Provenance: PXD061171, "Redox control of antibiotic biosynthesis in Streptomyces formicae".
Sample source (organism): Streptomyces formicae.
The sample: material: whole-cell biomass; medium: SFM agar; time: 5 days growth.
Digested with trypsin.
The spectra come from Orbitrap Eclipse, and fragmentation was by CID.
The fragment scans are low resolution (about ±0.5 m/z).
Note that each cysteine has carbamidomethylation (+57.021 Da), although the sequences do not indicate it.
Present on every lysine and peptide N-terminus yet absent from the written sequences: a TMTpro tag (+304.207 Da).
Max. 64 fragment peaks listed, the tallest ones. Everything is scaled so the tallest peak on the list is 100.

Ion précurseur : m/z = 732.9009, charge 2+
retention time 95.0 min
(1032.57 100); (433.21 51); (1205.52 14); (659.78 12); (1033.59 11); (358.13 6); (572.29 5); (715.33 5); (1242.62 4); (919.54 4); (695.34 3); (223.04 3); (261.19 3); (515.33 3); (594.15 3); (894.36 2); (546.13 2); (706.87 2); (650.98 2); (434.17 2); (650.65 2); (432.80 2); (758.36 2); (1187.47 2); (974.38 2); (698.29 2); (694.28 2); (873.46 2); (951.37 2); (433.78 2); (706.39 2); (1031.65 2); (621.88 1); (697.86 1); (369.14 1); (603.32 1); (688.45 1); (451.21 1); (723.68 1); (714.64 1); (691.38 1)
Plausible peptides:
  ADLSDLLPIM(ox)G, very strong, 99%
Modified residues: oxidation on M10
Theoretical neutral mass: 1463.7866 Da
Precursor error: +0.4 ppm
Share of listed intensity explained: 70%
Bonds covered: 4 of 10
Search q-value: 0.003
Protein's organism: Streptomyces formicae
Neutral mass: 1463.787 Da
Order not fixed by the main ion series: A1-D5, P8-I9, M10-G11
Fragment matches: 1032.57: b7 | 433.21: y4 | 659.78: y6 | 1033.59: b7 13C | 1242.62: b9 | 919.54: b6 | 223.04: y2 | 546.13: y5